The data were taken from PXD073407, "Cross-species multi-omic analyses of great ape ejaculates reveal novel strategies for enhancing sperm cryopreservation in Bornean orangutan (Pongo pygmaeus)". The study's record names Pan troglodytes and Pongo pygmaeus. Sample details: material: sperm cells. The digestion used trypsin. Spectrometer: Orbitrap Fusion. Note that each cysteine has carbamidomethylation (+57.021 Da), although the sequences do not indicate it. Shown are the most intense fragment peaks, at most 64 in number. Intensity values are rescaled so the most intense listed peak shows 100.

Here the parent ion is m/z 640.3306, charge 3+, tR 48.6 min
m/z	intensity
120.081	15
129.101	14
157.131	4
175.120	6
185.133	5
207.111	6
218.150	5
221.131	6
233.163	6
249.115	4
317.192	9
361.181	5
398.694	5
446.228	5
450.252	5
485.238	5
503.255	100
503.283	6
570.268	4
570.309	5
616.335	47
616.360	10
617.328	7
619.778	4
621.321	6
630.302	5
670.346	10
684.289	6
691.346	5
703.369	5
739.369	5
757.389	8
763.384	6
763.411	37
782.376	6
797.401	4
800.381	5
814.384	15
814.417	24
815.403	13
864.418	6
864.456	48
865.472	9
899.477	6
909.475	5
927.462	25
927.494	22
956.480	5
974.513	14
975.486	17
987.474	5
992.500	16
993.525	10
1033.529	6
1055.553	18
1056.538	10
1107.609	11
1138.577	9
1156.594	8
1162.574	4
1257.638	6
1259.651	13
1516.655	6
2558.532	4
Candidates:
* KPATSGQSGLQTFIGEAAR (prob. 99%)
PTMs: none | Theoretical neutral mass: 1917.9908 Da | Precursor mass error: -10.9 ppm | Share of listed intensity explained: 60% | Source protein: Actin like 9 (ACTL9, H2RE37) | Taxon: Pan troglodytes | Order not shown by the fragments: K1-Q7
Fragment assignments:
mz,ion
503.255,y5
864.456,y8
616.335,y6
763.411,y7
814.417,b9
927.494,b10
1055.553,b11
975.486,y9-NH3
992.500,y9
120.081,imm(F)
974.513,y9-H2O
670.346,b7
317.192,y3
1138.577,b12-H2O
757.389,b8
1156.594,b12
175.120,y1
864.418,b18-NH3^2
446.228,y4
398.694,b9-H2O^2
739.369,b8-H2O
909.475,b10-H2O
485.238,y5-H2O